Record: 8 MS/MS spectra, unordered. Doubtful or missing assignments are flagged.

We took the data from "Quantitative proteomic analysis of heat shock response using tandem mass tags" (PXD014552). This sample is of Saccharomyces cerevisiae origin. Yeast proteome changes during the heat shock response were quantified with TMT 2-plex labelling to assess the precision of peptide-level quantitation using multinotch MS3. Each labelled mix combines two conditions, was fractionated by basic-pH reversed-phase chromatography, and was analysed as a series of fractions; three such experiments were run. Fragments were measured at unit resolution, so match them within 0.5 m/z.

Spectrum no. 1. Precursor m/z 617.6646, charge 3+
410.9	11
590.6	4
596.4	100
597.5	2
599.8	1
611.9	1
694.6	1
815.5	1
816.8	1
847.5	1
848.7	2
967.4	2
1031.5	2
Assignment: unassigned

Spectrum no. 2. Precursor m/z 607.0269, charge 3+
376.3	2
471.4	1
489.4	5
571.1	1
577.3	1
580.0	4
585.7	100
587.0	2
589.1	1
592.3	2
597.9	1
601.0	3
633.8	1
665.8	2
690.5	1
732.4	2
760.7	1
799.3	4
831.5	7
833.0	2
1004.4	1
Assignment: no peptide assigned

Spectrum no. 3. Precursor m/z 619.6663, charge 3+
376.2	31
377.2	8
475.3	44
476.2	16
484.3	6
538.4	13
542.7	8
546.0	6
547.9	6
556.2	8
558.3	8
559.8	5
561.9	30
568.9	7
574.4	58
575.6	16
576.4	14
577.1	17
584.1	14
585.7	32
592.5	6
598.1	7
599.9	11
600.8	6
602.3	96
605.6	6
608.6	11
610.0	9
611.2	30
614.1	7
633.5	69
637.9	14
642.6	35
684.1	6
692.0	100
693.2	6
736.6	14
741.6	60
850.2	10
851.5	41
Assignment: [+229.1629]-FTNNDM[+15.9949]DSIVVK[+229.1629] [high]
Fragment ions:
692.0  b10²⁺
633.5  y9²⁺
741.6  b11²⁺
574.4  y3
475.3  y2
642.6  b9²⁺
585.7  b8²⁺
376.2  y1
575.6  y3 13C
476.2  y2 13C
542.7  b7²⁺

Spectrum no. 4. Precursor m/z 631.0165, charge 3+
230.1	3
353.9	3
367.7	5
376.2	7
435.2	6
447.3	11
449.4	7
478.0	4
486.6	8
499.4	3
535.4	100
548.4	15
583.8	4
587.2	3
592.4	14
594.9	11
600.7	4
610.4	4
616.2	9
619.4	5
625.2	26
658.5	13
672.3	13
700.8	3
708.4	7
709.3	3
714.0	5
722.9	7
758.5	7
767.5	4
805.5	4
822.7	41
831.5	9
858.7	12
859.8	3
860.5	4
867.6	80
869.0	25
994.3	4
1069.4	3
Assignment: [+229.1629]-K[+229.1629]FYGDNC[+57.0215]TAK[+229.1629] [high]
Fragment ions:
535.4  b5²⁺
625.2  precursor-H2O³⁺
548.4  y3
592.4  b6²⁺
672.3  b7²⁺
447.3  y2
449.4  b3²⁺
708.4  y4
722.9  b8²⁺
758.5  b9²⁺
376.2  y1
714.0  b8-H2O²⁺
367.7  b2²⁺
478.0  b4²⁺
994.3  y7
709.3  y4 13C
1069.4  b5

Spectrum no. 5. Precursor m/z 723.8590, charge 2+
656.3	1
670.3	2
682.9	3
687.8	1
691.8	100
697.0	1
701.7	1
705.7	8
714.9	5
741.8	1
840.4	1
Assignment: none found

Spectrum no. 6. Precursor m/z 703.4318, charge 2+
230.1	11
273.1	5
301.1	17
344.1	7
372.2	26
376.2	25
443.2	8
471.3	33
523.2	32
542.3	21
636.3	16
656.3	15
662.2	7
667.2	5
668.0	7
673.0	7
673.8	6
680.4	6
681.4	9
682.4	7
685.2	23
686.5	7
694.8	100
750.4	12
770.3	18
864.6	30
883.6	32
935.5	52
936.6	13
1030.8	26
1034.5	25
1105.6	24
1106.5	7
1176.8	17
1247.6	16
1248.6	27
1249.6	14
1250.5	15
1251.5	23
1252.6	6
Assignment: [+229.1629]-AAAK[+114.0429]M[+15.9949]VVK[+229.1629] [medium]
Fragment ions:
694.8  precursor-H2O²⁺
372.2  b2
376.2  y1
1034.5  y6
1105.6  y7
685.2  b4
301.1  b1
443.2  b3
1106.5  y7 13C
344.1  a2
273.1  a1
667.2  b4-H2O

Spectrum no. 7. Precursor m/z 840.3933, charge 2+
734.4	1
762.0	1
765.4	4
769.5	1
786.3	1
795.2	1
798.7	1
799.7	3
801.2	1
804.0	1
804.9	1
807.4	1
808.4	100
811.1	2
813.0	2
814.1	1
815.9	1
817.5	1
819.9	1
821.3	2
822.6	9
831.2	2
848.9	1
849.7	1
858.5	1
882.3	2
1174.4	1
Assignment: unidentified

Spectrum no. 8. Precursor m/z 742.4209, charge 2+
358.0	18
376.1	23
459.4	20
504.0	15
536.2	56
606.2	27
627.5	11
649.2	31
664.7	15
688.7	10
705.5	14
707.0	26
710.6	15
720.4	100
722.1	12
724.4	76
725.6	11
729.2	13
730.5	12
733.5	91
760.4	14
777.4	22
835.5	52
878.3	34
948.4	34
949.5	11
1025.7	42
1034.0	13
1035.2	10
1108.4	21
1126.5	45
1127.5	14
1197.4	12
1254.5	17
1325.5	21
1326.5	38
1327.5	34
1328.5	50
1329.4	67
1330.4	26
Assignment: [+229.1629]-GATFTQIC[+57.0215]K[+229.1629] [high]
Fragment ions:
733.5  precursor-H2O²⁺
536.2  y2
835.5  b6
1126.5  y7
1025.7  y6
948.4  b7
878.3  y5
649.2  y3
606.2  b4
707.0  b5
376.1  y1
777.4  y4
1108.4  b8
459.4  b3
358.0  b2
1127.5  y7 13C
1197.4  y8
949.5  b7 13C